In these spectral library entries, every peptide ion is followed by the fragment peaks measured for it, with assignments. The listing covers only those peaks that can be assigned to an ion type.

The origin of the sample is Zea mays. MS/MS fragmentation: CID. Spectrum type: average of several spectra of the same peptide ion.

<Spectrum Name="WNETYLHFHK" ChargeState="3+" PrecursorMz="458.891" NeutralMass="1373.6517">
<mass>244.0863 284.0985 284.1691 431.2321 464.2337 473.2439 514.1832 528.7595 550.2807 561.2767 568.2894 586.2672 594.7865 595.2891 681.3708 844.4403 927.4772 945.4802</mass>
<RelativeIntensity>98 208 229 286 97 197 155 262 161 73 1000 121 176 224 393 169 85 335</RelativeIntensity>
<ann>"int(NE)" "b_2-NH3" "y_2" "y_3" "y_7-H2O 2+" "y_7 2+" "b_4-NH3" "y_8-H2O 2+" "y_4-H2O" "int(YLHF)" "y_4" "y_9-NH3 2+" "y_9 2+" "y_9 2+ 13C" "y_5" "y_6" "y_7-H2O" "y_7"</ann>
</Spectrum>
Probability: 99%